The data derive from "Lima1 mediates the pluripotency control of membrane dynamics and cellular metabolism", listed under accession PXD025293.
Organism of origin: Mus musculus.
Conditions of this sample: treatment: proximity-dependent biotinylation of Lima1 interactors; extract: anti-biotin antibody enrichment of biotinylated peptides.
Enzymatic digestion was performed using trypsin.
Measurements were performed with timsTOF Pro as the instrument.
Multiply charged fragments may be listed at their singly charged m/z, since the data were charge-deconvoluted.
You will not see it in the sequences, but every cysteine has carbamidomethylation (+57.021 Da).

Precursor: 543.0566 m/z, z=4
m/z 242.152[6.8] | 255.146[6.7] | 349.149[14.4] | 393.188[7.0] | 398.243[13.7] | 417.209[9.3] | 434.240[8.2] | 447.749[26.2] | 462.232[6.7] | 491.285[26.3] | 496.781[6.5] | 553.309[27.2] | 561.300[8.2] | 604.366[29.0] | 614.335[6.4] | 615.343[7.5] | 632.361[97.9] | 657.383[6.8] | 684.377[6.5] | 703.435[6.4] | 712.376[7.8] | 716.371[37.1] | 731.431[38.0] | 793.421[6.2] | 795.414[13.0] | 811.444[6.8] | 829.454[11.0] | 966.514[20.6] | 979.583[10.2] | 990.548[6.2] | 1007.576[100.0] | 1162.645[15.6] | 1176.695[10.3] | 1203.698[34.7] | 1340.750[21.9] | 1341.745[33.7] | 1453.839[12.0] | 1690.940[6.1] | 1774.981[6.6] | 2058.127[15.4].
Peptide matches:
1. LQRPHVYLPVHLYGQLVH (prob. 99%)
Monoisotopic mass: 2168.2007 Da
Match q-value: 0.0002
Source protein: Rapamycin-insensitive companion of mTOR (Rictor, Q6QI06)
Protein positions: 871-888
Measured neutral mass: 2168.197 Da
Specificity: one end was not made by the enzyme
Order not fixed by the main ion series: L1-Q2, R3-H5, P9-V10, G14-L16, V17-H18
Marked peaks:
m/z 242.152[6.8] [b2] | 255.146[6.7] [y2] | 349.149[14.4] [int(YGQ)] | 393.188[7.0] [?] | 398.243[13.7] [?] | 417.209[9.3] [?] | 434.240[8.2] [?] | 447.749[26.2] [b7++] | 462.232[6.7] [int(LYGQ)] | 491.285[26.3] [?] | 496.781[6.5] [?] | 553.309[27.2] [y5] | 561.300[8.2] [?] | 604.366[29.0] [a5] | 614.335[6.4] [?] | 615.343[7.5] [?] | 632.361[97.9] [b5] | 657.383[6.8] [?] | 684.377[6.5] [?] | 703.435[6.4] [a6] | 712.376[7.8] [?] | 716.371[37.1] [y6] | 731.431[38.0] [b6] | 793.421[6.2] [?] | 795.414[13.0] [?] | 811.444[6.8] [?] | 829.454[11.0] [y7] | 966.514[20.6] [y8] | 979.583[10.2] [a8] | 990.548[6.2] [b8-NH3] | 1007.576[100.0] [b8] | 1162.645[15.6] [y10] | 1176.695[10.3] [?] | 1203.698[34.7] [b10] | 1340.750[21.9] [b11] | 1341.745[33.7] [b11 iso1] | 1453.839[12.0] [b12] | 1690.940[6.1] [?] | 1774.981[6.6] [?] | 2058.127[15.4] [?].